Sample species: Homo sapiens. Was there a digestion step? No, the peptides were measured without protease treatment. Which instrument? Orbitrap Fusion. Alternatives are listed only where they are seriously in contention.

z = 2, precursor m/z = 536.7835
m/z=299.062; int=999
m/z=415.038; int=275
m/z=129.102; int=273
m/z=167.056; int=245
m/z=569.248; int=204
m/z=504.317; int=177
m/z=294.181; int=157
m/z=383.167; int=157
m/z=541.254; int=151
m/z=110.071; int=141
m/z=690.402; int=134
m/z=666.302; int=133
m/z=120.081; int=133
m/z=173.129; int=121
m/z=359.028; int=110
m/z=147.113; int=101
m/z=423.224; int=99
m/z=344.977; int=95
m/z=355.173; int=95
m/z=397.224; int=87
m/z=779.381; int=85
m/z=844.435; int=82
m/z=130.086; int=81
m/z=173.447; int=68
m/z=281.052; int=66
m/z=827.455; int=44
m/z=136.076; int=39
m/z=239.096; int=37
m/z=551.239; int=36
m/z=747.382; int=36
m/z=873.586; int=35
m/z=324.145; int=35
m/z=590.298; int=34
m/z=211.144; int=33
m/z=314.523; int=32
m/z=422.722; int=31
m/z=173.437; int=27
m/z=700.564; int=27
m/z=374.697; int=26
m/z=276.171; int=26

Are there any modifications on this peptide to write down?
Negative.

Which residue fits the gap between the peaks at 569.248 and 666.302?
Gap 97.054: proline (P), residue mass 97.053.

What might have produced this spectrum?
SSAHWPIFK
Estimated probability: 99%

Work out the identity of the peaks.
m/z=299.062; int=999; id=?
m/z=415.038; int=275; id=?
m/z=129.102; int=273; id=y1-H2O
m/z=167.056; int=245; id=?
m/z=569.248; int=204; id=b5
m/z=504.317; int=177; id=y4
m/z=294.181; int=157; id=y2
m/z=383.167; int=157; id=b4
m/z=541.254; int=151; id=a5
m/z=110.071; int=141; id=imm(H)
m/z=690.402; int=134; id=y5
m/z=666.302; int=133; id=b6
m/z=120.081; int=133; id=imm(F)
m/z=173.129; int=121; id=?
m/z=359.028; int=110; id=?
m/z=147.113; int=101; id=y1
m/z=423.224; int=99; id=?
m/z=344.977; int=95; id=?
m/z=355.173; int=95; id=a4
m/z=397.224; int=87; id=int(WPI)
m/z=779.381; int=85; id=b7
m/z=844.435; int=82; id=?
m/z=130.086; int=81; id=y1-NH3
m/z=173.447; int=68; id=?
m/z=281.052; int=66; id=?
m/z=827.455; int=44; id=y6
m/z=136.076; int=39; id=?
m/z=239.096; int=37; id=?
m/z=551.239; int=36; id=b5-H2O
m/z=747.382; int=36; id=?
m/z=873.586; int=35; id=?
m/z=324.145; int=35; id=?
m/z=590.298; int=34; id=?
m/z=211.144; int=33; id=?
m/z=314.523; int=32; id=?
m/z=422.722; int=31; id=?
m/z=173.437; int=27; id=?
m/z=700.564; int=27; id=?
m/z=374.697; int=26; id=?
m/z=276.171; int=26; id=y2-H2O

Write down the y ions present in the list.
y1, y2, y4, y5 and y6.

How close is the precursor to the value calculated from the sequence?
The calculated m/z is 536.7824, so the error is +2.1 ppm.